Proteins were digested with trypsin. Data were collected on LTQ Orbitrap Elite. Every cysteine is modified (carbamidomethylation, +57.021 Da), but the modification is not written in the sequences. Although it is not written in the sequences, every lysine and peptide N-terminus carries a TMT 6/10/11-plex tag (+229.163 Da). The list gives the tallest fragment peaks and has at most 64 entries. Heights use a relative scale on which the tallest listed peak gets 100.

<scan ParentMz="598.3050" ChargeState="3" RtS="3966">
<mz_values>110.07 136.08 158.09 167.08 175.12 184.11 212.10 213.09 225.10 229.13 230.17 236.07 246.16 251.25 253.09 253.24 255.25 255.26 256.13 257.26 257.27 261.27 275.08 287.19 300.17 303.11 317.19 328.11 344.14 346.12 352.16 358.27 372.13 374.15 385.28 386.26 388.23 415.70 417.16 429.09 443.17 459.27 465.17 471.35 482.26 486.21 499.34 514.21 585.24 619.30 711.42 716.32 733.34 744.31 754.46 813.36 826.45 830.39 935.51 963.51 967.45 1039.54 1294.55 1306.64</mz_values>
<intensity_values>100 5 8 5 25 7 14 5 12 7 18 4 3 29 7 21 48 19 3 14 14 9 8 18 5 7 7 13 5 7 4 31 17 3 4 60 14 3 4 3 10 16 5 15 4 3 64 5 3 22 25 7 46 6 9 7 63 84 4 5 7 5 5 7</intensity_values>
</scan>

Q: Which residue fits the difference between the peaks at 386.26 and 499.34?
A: A difference of 113.08 is observed; it matches leucine or isoleucine (L/I), residue mass 113.08.

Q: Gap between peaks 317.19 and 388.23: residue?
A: The observed gap, 71.04, agrees with the residue mass of alanine (A), 71.04.

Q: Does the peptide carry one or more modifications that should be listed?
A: Nope.

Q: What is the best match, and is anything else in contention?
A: GVLPDDHPNCAAAAR
Probability: 99%

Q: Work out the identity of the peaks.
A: immonium H (110.07), y1-NH3 (158.09), y1 (175.12), int(PN-CO) (184.11), int(PN) (212.10), int(PD) (213.09), int(DH-CO) (225.10), y2-NH3 (229.13), intact tag (230.17), y2 (246.16), int(DH) (253.09), int(NC) (275.08), b1 (287.19), y3-NH3 (300.17), int(CAA) (303.11), y3 (317.19), int(PDD) (328.11), int(NCA) (346.12), a2 (358.27), int(PNC) (372.13), int(CAAA) (374.15), b2 (386.26), y4 (388.23), y8++ (415.70), int(NCAA) (417.16), int(PNCA) (443.17), y5 (459.27), int(PDDH) (465.17), a3 (471.35), b7++ (482.26), b3 (499.34), int(PNCAA) (514.21), int(PNCAAA) (585.24), y6 (619.30), b5 (711.42), y7-NH3 (716.32), y7 (733.34), y8-NH3 (813.36), b6 (826.45), y8 (830.39), a7 (935.51), b7 (963.51), y9 (967.45)

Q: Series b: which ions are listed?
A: b1, b2, b3, b5, b6 and b7.

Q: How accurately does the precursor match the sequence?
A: The deviation from the calculated m/z of 598.3036 is +2.4 ppm.

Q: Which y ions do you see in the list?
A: y1, y2, y3, y4, y5, y6, y7, y8 and y9.